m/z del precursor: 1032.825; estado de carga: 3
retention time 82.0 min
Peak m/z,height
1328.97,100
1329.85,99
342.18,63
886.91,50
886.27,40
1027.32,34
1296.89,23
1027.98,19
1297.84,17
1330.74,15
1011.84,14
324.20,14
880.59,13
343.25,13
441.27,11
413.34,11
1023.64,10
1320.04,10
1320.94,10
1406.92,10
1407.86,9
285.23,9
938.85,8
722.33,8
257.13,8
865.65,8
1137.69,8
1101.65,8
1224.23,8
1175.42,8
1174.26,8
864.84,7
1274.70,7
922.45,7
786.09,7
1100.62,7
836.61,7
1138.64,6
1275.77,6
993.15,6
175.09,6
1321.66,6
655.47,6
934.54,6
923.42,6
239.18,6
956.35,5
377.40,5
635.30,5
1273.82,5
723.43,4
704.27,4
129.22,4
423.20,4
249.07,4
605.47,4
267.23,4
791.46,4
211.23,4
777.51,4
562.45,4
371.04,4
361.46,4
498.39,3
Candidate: [Acetyl]-ELGVPIVM[Oxidation]HDYLTGGFTANTSLSHYC[Carbamidomethyl]R
ID confidence: likely
Observed mass: 3095.453 Da
Peak annotations:
  175.09 y(1)
  257.13 a(2)
  267.23 b(2)-H2O
  285.23 b(2)
  324.20 b(3)-H2O
  342.18 b(3)
  413.34 a(4)
  423.20 b(4)-H2O
  441.27 b(4)
  498.39 y(3)
  635.30 y(4)
  655.47 y(11)²⁺
  704.27 y(5)-H2O
  722.33 y(5)
  723.43 y(5) isotope
  786.09 y(14)²⁺
  836.61 y(15)²⁺
  886.27 y(23)³⁺
  922.45 y(7)
  1023.64 y(8) or y(18)-NH3²⁺
  1100.62 y(19)²⁺
  1137.69 y(9)
  1138.64 y(9) isotope
  1174.26 y(20)²⁺
  1320.04 y(23)-NH3²⁺ or y(23)-H2O²⁺
  1328.97 y(23)²⁺
  1406.92 y(25)²⁺

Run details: Sample: Arabidopsis thaliana. Affinity purification-mass spectrometry was used to identify proteins interacting with the Arabidopsis histone H3K4 methyltransferase SDG2 and the COMPASS-like subunit S2Lb. Immunoprecipitates from myc-SDG2 and S2Lb-GFP expressing seedlings were compared with wild-type seedling controls across biological replicates. The sample: material: seedlings; time: 10 days old. Digest: trypsin. Spectra from Orbitrap Fusion. Fragment masses are of low resolution, good to about 0.5 m/z.